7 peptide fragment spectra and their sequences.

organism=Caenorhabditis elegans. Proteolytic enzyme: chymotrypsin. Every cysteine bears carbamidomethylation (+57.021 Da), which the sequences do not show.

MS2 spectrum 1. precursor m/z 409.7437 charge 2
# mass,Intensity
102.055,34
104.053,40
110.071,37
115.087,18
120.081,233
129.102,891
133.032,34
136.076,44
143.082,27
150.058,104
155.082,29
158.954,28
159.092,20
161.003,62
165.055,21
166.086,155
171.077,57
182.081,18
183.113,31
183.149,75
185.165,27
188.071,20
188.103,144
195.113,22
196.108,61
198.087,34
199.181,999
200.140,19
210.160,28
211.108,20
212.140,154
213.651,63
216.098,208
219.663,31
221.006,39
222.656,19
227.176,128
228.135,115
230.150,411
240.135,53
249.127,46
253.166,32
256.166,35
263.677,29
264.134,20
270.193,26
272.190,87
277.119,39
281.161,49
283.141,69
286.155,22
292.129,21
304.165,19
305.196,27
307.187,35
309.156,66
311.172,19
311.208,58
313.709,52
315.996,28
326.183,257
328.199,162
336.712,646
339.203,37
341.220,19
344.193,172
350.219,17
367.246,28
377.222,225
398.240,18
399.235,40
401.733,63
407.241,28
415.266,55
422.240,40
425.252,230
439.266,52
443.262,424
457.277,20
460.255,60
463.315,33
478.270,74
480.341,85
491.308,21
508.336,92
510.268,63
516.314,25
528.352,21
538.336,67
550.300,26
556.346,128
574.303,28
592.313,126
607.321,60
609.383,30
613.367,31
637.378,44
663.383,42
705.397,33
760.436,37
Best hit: LLNTKVM - high, 95%
Chemical formula: C36H67N9O10S
Calculated monoisotopic mass: 817.4732 Da
Protein match: Dihydrolipoyl dehydrogenase, mitochondrial (dld-1, O17953)
Order not shown by the fragments: none
Assignments: {"104.053": "M immonium", "150.058": "y_1+", "199.181": "a_2+", "227.176": "b_2+", "249.127": "y_2+", "341.220": "b_3+", "344.193": "y_6-H2O++", "377.222": "y_3+", "443.262": "int(NTKV)", "457.277": "int(LNTK)", "460.255": "y_4-H2O+", "478.270": "y_4+", "574.303": "y_5-H2O+", "592.313": "y_5+", "705.397": "y_6+"}

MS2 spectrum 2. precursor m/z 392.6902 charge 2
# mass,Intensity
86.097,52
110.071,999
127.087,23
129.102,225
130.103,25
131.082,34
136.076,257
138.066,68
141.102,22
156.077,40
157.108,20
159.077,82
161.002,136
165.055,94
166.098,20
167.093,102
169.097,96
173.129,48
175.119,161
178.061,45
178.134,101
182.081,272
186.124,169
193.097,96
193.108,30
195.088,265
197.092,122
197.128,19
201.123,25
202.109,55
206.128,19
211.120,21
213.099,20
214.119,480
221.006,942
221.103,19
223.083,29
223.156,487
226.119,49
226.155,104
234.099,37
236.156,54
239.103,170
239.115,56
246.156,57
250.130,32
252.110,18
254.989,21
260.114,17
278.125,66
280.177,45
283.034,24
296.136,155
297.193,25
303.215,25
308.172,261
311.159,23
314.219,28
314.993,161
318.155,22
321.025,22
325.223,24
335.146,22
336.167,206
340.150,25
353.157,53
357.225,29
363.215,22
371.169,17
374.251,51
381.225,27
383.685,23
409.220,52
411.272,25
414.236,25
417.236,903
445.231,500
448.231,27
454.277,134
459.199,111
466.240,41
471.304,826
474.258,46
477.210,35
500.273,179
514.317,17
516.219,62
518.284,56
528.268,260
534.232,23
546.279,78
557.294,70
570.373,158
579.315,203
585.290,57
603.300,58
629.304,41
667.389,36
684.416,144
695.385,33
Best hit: HIGHTGY - very high, 99%
Chemical formula: C35H49N11O10
Calculated monoisotopic mass: 783.3664 Da
Protein match: Small ribosomal subunit protein RACK1 (rack-1, Q21215)
Order not shown by the fragments: H1-I2
Assignments: {"86.097": "L/I immonium", "110.071": "H immonium", "136.076": "Y immonium", "182.081": "y_1+", "223.156": "a_2+", "239.103": "y_2+", "278.125": "int(GHT-H2O)", "280.177": "a_3+", "296.136": "int(GHT)", "308.172": "b_3+", "340.150": "y_3+", "353.157": "int(GHTG)", "383.685": "parent-H2O++", "409.220": "int(IGHT)", "417.236": "a_4+", "445.231": "b_4+", "459.199": "y_4-H2O+", "477.210": "y_4+", "516.219": "y_5-H2O+", "518.284": "a_5+", "528.268": "b_5-H2O+", "534.232": "y_5+", "546.279": "b_5+", "585.290": "b_6-H2O+", "603.300": "b_6+", "629.304": "y_6-H2O+"}

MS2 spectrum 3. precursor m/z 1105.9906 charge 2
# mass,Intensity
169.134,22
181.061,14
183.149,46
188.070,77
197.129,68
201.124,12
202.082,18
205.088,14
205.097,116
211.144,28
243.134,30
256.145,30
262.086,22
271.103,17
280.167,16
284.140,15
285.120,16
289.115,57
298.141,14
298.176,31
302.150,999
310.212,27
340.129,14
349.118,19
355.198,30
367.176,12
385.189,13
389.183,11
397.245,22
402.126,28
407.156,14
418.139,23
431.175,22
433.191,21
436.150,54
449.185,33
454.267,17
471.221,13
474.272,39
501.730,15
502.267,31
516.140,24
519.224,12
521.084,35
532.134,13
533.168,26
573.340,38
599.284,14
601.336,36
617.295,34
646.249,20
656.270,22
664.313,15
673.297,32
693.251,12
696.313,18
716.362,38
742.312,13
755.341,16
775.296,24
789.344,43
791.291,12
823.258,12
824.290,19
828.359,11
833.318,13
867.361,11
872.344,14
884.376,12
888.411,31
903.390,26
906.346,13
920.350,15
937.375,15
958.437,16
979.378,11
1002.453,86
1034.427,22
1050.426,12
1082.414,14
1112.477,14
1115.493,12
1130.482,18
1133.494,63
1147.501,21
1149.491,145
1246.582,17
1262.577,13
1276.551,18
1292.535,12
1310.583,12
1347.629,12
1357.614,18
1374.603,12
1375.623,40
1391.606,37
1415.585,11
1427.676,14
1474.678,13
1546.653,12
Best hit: VPISGFN[Deamidated]GDNMLEVSSNM[Oxidation]PW - high, 95%
Chemical formula: C96H143N23O33S2
Calculated monoisotopic mass: 2209.9660 Da
Protein match: Elongation factor 1-alpha (eef-1A.1, P53013)
Order not shown by the fragments: V1-P2, G8-D9, S15-N17
Assignments: {"169.134": "a_2+", "183.149": "int(PI-CO)", "197.129": "b_2+", "201.124": "int(IS)", "202.082": "int(SN)", "205.097": "y_1+", "211.144": "int(PI)", "243.134": "int(LE)", "262.086": "int(NM[Oxidation])", "271.103": "int(SSN-H2O)", "280.167": "int(PIS-H2O)", "284.140": "y_2-H2O+", "289.115": "int(SSN)", "298.176": "int(PIS)", "302.150": "y_2+", "310.212": "b_3+", "349.118": "int(SNM[Oxidation])", "355.198": "int(PISG)", "385.189": "y_3-CH4SO+", "397.245": "b_4+", "402.126": "int(N[Deamidated]GDN)", "407.156": "int(SGFN[Deamidated])", "418.139": "int(GDNM)", "431.175": "y_3-H2O+", "436.150": "int(SSNM[Oxidation])", "449.185": "y_3+", "454.267": "b_5+", "502.267": "int(PISGF)", "573.340": "a_6+", "601.336": "b_6+", "617.295": "int(PISGFN[Deamidated])", "673.297": "y_6-CH4SO+", "716.362": "b_7+", "888.411": "b_9+", "1002.453": "b_10+", "1115.493": "b_11-H2O+", "1133.494": "b_11+", "1246.582": "b_12+", "1347.629": "a_13+", "1357.614": "b_13-H2O+", "1374.603": "y_12-CH4SO+", "1375.623": "b_13+", "1474.678": "b_14+", "1546.653": "y_14-CH4SO+"}

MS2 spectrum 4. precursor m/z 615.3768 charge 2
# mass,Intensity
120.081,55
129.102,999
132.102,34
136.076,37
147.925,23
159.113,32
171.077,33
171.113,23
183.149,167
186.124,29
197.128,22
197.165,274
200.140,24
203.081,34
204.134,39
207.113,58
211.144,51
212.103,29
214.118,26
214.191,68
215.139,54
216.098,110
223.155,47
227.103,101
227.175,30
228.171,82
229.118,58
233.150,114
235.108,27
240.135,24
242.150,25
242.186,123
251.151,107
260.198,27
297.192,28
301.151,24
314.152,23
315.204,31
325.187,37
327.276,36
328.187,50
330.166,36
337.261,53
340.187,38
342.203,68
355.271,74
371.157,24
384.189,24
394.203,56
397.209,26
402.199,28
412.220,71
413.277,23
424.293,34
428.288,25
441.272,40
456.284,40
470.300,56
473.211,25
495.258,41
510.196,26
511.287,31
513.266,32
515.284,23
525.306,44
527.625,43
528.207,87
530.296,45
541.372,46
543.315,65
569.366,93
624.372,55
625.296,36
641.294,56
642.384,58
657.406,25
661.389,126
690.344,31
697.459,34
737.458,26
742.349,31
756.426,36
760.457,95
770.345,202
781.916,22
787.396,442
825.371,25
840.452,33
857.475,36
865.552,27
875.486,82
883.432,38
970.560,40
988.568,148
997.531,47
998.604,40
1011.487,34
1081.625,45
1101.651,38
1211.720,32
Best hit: KIIDVKSVNTL - very high, 99%
Chemical formula: C55H100N14O17
Calculated monoisotopic mass: 1228.7391 Da
Protein match: Putative thiosulfate sulfurtransferase mpst-1 (mpst-1, O17730)
Order not shown by the fragments: S7-N9
Assignments: {"132.102": "y_1+", "214.191": "a_2+", "215.139": "y_2-H2O+", "233.150": "y_2+", "242.186": "b_2+", "297.192": "int(VKS-H2O)", "301.151": "int(SVN)", "315.204": "int(VKS)", "327.276": "a_3+", "328.187": "int(IDV)", "330.166": "y_3-NH3+", "337.261": "b_3-H2O+", "342.203": "int(IID)", "355.271": "b_3+", "402.199": "int(SVNT)", "441.272": "int(IIDV)", "456.284": "int(IDVK)", "470.300": "b_4+", "515.284": "y_5-H2O+", "541.372": "a_5+", "569.366": "b_5+", "661.389": "y_6+", "697.459": "b_6+", "760.457": "y_7+", "857.475": "y_8-H2O+", "865.552": "b_8-H2O+", "875.486": "y_8+", "970.560": "y_9-H2O+", "988.568": "y_9+", "1081.625": "b_10-NH3+", "1101.651": "y_10+"}

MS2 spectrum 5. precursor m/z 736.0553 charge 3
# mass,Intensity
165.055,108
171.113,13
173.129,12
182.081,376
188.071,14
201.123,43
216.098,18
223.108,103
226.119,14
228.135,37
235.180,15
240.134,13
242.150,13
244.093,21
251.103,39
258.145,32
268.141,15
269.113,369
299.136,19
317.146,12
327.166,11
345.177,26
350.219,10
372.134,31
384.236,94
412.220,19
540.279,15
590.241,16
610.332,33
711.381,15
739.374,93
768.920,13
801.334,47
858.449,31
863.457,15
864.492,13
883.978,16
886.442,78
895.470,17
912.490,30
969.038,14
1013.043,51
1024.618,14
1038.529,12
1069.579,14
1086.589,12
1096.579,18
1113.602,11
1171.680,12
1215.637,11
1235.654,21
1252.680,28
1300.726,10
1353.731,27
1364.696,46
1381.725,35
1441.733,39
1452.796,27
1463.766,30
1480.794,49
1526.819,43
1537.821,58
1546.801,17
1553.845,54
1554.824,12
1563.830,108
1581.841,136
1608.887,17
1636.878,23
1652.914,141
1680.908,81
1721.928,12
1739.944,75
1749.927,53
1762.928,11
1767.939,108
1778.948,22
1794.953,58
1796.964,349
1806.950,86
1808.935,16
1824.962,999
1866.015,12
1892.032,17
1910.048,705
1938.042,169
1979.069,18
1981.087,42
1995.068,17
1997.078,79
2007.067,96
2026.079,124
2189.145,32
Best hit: VQRPEEFPLREVTVSGISY - very high, 99%
Chemical formula: C99H156N26O31
Calculated monoisotopic mass: 2205.1430 Da
Protein match: Cell division cycle protein 73 (cdc-73, Q9N5U5)
Order not shown by the fragments: V1-Q2, P4-E5, P8-L9
Assignments: {"171.113": "int(GI)", "173.129": "int(VT-CO)", "182.081": "y_1+", "201.123": "int(VT)", "228.135": "b_2+", "240.134": "int(SGI-H2O)", "251.103": "y_2-H2O+", "258.145": "int(SGI)", "269.113": "y_2+", "345.177": "int(TVSG)", "384.236": "b_3+", "540.279": "b_9-NH3++", "610.332": "b_5+", "711.381": "a_6+", "739.374": "b_6+", "858.449": "a_7+", "886.442": "b_7+", "1013.043": "b_18++", "1096.579": "b_9+", "1235.654": "b_10-NH3+", "1252.680": "b_10+", "1353.731": "a_11+", "1364.696": "b_11-NH3+", "1381.725": "b_11+", "1452.796": "a_12+", "1463.766": "b_12-NH3+", "1480.794": "b_12+", "1553.845": "a_13+", "1563.830": "b_13-H2O+", "1581.841": "b_13+", "1652.914": "a_14+", "1680.908": "b_14+", "1739.944": "a_15+", "1749.927": "b_15-H2O+", "1767.939": "b_15+", "1796.964": "a_16+", "1806.950": "b_16-H2O+", "1824.962": "b_16+", "1910.048": "a_17+", "1938.042": "b_17+", "2007.067": "b_18-H2O+"}

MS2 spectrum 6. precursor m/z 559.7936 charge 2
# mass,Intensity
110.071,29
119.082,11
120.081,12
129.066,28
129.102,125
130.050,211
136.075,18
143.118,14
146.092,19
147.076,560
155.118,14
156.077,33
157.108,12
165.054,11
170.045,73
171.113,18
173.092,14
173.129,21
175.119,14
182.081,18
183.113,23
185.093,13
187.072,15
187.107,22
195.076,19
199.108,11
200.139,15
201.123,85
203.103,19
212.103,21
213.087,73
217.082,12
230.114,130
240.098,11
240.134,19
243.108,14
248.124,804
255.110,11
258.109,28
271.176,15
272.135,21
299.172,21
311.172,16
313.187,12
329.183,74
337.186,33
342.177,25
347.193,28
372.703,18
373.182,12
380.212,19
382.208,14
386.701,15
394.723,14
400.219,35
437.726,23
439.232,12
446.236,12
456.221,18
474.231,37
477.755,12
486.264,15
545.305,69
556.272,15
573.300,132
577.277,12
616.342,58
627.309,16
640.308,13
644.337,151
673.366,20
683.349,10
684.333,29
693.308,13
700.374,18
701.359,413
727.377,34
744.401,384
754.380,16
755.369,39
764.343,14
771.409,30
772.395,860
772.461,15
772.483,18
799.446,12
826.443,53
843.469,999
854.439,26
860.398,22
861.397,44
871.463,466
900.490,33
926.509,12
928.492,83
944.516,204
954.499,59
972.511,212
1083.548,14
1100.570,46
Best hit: RDTTVAGAVTQ - very high, 99%
Chemical formula: C45H79N15O18
Calculated monoisotopic mass: 1117.5728 Da
Protein match: Large ribosomal subunit protein eL20 (rpl-18A, O44480)
Order not shown by the fragments: R1-D2
Assignments: {"129.066": "y_1-H2O+", "130.050": "y_1-NH3+", "143.118": "int(VA-CO)", "147.076": "y_1+", "171.113": "int(VA)", "173.129": "int(TV-CO)", "183.113": "int(TV-H2O)", "185.093": "int(TT-H2O)", "201.123": "int(TV)", "203.103": "int(TT)", "217.082": "int(DT)", "230.114": "y_2-H2O+", "248.124": "y_2+", "255.110": "b_2-NH3+", "272.135": "b_2+", "299.172": "int(VAGA)", "329.183": "y_3-H2O+", "342.177": "b_7-H2O++", "347.193": "y_3+", "373.182": "b_3+", "386.701": "b_8++", "400.219": "y_4-H2O+", "446.236": "a_4+", "456.221": "b_4-H2O+", "474.231": "b_4+", "477.755": "b_10-H2O++", "545.305": "a_5+", "556.272": "b_5-NH3+", "573.300": "b_5+", "616.342": "a_6+", "627.309": "b_6-NH3+", "644.337": "b_6+", "673.366": "a_7+", "683.349": "b_7-H2O+", "684.333": "b_7-NH3+", "701.359": "b_7+", "744.401": "a_8+", "754.380": "b_8-H2O+", "755.369": "b_8-NH3+", "772.395": "b_8+", "843.469": "a_9+", "854.439": "b_9-NH3+", "871.463": "b_9+", "944.516": "a_10+", "954.499": "b_10-H2O+", "972.511": "b_10+"}

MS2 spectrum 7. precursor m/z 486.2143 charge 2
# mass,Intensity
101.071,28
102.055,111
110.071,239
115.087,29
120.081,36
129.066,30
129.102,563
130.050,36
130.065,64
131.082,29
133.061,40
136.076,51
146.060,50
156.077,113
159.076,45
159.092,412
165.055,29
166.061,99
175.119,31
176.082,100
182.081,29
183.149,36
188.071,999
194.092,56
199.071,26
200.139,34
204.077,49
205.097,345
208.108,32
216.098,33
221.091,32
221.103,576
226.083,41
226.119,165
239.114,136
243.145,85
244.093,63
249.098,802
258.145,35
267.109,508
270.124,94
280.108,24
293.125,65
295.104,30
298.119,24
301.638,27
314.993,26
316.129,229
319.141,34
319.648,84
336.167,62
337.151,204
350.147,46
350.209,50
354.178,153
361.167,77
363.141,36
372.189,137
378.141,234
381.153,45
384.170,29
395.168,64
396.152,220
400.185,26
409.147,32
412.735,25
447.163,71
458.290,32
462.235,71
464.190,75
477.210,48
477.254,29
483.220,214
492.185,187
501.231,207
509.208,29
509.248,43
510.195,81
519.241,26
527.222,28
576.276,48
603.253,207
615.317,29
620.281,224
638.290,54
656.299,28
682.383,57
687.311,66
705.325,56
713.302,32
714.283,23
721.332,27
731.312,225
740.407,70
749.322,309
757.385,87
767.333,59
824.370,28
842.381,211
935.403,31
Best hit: EHENKEW - very high, 99%
Chemical formula: C42H58N12O15
Calculated monoisotopic mass: 970.4145 Da
Order not shown by the fragments: none
Assignments: {"102.055": "a_1+", "110.071": "H immonium", "159.092": "W immonium", "205.097": "y_1+", "216.098": "int(EN-CO)", "226.083": "int(EN-H2O)", "239.114": "a_2+", "243.145": "int(NK)", "244.093": "int(EN)", "249.098": "b_2-H2O+", "258.145": "int(KE)", "267.109": "b_2+", "316.129": "y_2-H2O+", "319.648": "b_5++", "354.178": "int(ENK-H2O)", "363.141": "int(HEN-H2O)", "372.189": "int(ENK)", "378.141": "b_3-H2O+", "381.153": "int(HEN)", "384.170": "b_6++", "396.152": "b_3+", "462.235": "y_3+", "477.210": "parent-H2O++", "492.185": "b_4-H2O+", "501.231": "int(ENKE)", "509.248": "int(HENK)", "510.195": "b_4+", "576.276": "y_4+", "620.281": "b_5-H2O+", "638.290": "b_5+", "687.311": "y_5-H2O+", "705.325": "y_5+", "749.322": "b_6-H2O+", "767.333": "b_6+", "824.370": "y_6-H2O+", "842.381": "y_6+"}